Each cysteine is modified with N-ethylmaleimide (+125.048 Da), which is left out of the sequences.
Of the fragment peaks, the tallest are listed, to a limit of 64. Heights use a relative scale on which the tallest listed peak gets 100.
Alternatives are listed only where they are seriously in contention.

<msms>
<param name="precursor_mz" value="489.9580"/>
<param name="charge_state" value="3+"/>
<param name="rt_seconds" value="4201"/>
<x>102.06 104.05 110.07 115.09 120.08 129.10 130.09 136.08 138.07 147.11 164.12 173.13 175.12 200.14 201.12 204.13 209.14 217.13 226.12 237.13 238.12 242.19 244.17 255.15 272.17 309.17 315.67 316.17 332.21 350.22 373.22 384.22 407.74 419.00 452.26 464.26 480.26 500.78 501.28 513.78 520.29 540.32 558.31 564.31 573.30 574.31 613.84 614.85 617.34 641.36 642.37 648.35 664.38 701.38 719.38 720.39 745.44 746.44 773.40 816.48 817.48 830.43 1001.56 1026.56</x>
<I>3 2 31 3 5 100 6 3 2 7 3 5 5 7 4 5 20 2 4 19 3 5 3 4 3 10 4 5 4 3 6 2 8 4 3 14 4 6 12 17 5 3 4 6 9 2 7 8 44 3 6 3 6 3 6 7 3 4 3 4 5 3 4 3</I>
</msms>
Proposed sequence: LKVTPDLKGPGAGSK, very likely, 90%
Mods: none
Monoisotopic mass: 1466.8457 Da
Explained intensity: 34%
Precursor neutral mass: 1466.852 Da
Order not fixed by the main ion series: P5-D6, L7-K8, G9-S14
Fragment assignments:
* 129.10 = y1-H2O
* 130.09 = y1-NH3
* 147.11 = y1
* 242.19 = b2
* 407.74 = y9^2
* 452.26 = y14^3
* 513.78 = y11^2
* 564.31 = y12^2
* 573.30 = y7
* 613.84 = y13^2
* 1026.56 = y11
Likely co-fragmented peptide: HVLNPSAKPFTPR/3 at m/z 488.61, with y1 175.12, b2 237.13, y2 272.17, b3 350.22, y3 373.22, b4 464.26, y4 520.29, y5 617.34, b6 648.35, b7 719.38, y6 745.44, y7 816.48

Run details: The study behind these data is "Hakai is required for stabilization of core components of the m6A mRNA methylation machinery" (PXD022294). The sample material stems from Drosophila melanogaster. Sample conditions: strain: S2R+; material: cells; genotype: control knockdown (lacZ dsRNA). The digesting enzyme was trypsin. Acquisition: HCD on Q Exactive Plus.